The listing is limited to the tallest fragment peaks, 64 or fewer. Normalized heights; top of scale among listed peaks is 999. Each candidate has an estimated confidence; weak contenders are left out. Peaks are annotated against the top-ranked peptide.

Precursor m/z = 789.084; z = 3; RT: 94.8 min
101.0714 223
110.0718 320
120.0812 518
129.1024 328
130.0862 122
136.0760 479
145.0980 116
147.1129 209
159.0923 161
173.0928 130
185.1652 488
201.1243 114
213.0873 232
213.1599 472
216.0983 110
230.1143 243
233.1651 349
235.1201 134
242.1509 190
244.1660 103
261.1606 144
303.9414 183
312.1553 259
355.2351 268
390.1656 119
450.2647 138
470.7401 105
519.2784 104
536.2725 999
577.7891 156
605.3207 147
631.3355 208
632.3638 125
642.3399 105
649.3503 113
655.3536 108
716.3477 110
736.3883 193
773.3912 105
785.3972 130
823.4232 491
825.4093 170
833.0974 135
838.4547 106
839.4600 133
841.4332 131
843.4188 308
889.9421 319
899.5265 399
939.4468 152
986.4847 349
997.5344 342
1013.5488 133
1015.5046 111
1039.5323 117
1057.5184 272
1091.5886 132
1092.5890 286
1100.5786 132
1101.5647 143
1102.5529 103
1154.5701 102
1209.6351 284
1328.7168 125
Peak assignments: {"536.2725": "y4", "823.4232": "y7", "185.1652": "a2", "136.0760": "imm Y", "213.1599": "b2", "986.4847": "y8", "129.1024": "y1-H2O", "1209.6351": "b11", "1057.5184": "y9", "312.1553": "int VDP", "147.1129": "y1", "736.3883": "y6", "605.3207": "b11++", "130.0862": "y1-NH3", "390.1656": "int PYE", "649.3503": "y5"}
Top hit: LVVDLKDVDPDVAYSSIPYEK - very likely, 90%
Mods: none
Calculated mass: 2364.2101 Da
Matched intensity: 38%
Backbone bonds with an ion: 9 of 20
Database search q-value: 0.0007
Protein's organism: Mus musculus
Order not shown by the fragments: L1-V2, V3-D11, P18-E20

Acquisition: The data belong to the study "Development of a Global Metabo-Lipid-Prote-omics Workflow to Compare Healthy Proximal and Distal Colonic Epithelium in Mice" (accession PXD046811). Sample species: Mus musculus. Experimental condition: genotype: wild type; health: healthy. Digest: trypsin. Acquired on Q Exactive HF-X with HCD.